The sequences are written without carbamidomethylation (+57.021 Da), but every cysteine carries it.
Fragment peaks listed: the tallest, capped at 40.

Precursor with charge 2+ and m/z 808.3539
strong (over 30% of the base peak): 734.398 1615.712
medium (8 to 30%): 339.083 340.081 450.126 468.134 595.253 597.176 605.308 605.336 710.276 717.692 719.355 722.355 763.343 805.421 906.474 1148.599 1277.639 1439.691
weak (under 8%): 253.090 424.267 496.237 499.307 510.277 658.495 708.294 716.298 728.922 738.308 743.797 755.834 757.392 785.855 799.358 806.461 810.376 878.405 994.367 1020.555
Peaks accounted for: 339.083 [y2], 468.134 [y3], 597.176 [y4], 716.298 [y11^2], 605.336 [b5], 805.421 [b7], 906.474 [b8], 510.277 [b9^2], 1148.599 [b10], 1277.639 [b11], 424.267 [b4-H2O], 799.358 [parent-H2O^2], 1615.712 [parent]
Leading candidate: LAKEYEATLEECC (prob. 0.99)
Calculated mass: 1614.6906 Da
Error: +1.7 ppm
Cleavages seen: 7 of 12
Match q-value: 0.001
From protein: Albumin (ALB, P02769)
Precursor neutral mass: 1614.693 Da
Termini: one end was not made by the enzyme

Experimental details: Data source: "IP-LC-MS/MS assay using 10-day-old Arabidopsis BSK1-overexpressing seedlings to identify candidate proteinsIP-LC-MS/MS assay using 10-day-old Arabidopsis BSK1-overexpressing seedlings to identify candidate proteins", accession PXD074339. Source organism: Arabidopsis thaliana. Recorded for this sample: material: seedlings; time: 10 days; extract: anti-GFP immunoprecipitation. The proteins were cleaved with trypsin. Spectra from timsTOF Pro, fragmentation method CID.